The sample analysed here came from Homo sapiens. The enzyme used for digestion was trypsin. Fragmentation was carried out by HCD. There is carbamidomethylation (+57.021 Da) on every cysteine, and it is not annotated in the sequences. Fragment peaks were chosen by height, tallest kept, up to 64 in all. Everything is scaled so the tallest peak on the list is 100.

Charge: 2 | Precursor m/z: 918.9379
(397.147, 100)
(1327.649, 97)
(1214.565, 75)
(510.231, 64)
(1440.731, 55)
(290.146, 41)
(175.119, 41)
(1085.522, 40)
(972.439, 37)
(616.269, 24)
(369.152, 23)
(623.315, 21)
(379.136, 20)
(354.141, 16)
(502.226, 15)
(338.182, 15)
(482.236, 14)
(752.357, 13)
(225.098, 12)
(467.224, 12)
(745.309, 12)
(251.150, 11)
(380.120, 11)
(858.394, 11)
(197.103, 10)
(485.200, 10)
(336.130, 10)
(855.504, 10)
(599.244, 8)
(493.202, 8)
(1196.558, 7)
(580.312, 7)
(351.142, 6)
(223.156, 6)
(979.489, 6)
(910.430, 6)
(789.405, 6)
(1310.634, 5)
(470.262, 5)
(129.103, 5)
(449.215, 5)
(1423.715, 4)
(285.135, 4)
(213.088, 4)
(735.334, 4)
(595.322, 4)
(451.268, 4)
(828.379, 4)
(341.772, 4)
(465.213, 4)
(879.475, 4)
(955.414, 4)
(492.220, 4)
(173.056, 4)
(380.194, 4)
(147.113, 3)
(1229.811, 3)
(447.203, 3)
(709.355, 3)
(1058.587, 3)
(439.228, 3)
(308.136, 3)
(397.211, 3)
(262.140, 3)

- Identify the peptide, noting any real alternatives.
  [+43.0058]-ESHLIELNIENPDDR
Estimated confidence: near certain
Could also be: none found

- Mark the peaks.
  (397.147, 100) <b3>
(1327.649, 97) <y11>
(1214.565, 75) <y10>
(510.231, 64) <b4>
(1440.731, 55) <y12>
(290.146, 41) <y2>
(175.119, 41) <y1>
(1085.522, 40) <y9>
(972.439, 37) <y8>
(616.269, 24) <y5>
(369.152, 23) <a3>
(623.315, 21) <b5>
(379.136, 20) <b3-18>
(354.141, 16) <n/a>
(502.226, 15) <y4>
(338.182, 15) <int. SHL>
(482.236, 14) <a4>
(752.357, 13) <b6>
(225.098, 12) <int. SH>
(467.224, 12) <n/a>
(745.309, 12) <y6>
(251.150, 11) <int. HL>
(380.120, 11) <n/a>
(858.394, 11) <y7>
(197.103, 10) <int. SH-28>
(485.200, 10) <y4-17>
(336.130, 10) <n/a>
(855.504, 10) <n/a>
(599.244, 8) <y5-17>
(493.202, 8) <n/a>
(1196.558, 7) <y10-18>
(580.312, 7) <n/a>
(351.142, 6) <n/a>
(223.156, 6) <int. HL-28>
(979.489, 6) <b8>
(910.430, 6) <parent-17^2>
(789.405, 6) <y13^2>
(1310.634, 5) <y11-17>
(470.262, 5) <int. IELN>
(129.103, 5) <n/a>
(449.215, 5) <n/a>
(1423.715, 4) <y12-17>
(285.135, 4) <n/a>
(213.088, 4) <int. PD>
(735.334, 4) <n/a>
(595.322, 4) <a5>
(451.268, 4) <int. SHLI>
(828.379, 4) <n/a>
(341.772, 4) <n/a>
(465.213, 4) <n/a>
(879.475, 4) <n/a>
(955.414, 4) <y8-17>
(492.220, 4) <b4-18>
(173.056, 4) <b1>
(380.194, 4) <n/a>
(147.113, 3) <n/a>
(1229.811, 3) <n/a>
(447.203, 3) <n/a>
(709.355, 3) <n/a>
(1058.587, 3) <n/a>
(439.228, 3) <n/a>
(308.136, 3) <n/a>
(397.211, 3) <n/a>
(262.140, 3) <n/a>

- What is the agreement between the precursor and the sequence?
  The m/z should be 918.9398 in theory, so the error is -2.0 ppm.

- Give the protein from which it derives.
  SAM domain-containing protein SAMSN-1 (SAMSN1, Q9NSI8), residues 278 to 292.